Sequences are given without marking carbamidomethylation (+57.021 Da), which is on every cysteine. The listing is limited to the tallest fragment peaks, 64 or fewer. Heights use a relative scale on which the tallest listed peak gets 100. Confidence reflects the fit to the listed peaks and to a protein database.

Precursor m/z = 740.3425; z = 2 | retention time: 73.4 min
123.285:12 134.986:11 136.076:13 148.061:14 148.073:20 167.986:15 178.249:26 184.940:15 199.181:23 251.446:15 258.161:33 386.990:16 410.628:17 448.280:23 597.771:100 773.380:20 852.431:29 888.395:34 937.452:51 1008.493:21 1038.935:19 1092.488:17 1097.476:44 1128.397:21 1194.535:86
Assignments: 448.280 = y4+; 937.452 = y9+; 1097.476 = y10+ +C; 1194.535 = y11+ +P; 597.771 = y11++; 258.161 = a2+
Putative IDs:
1. WVPCGETSDTSLK, 0.90
Elemental formula: C63H98N16O23S
Error: -0.5 ppm
Bond coverage: 4 of 12
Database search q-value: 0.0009
Precursor neutral mass: 1478.670 Da
Order not shown by the fragments: W1-V2, G5-D9, T10-K13

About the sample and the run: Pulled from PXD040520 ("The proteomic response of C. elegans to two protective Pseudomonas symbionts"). The origin of the sample is Caenorhabditis elegans. For digestion, trypsin was used. Instrument = Orbitrap Fusion Lumos; fragmentation = HCD.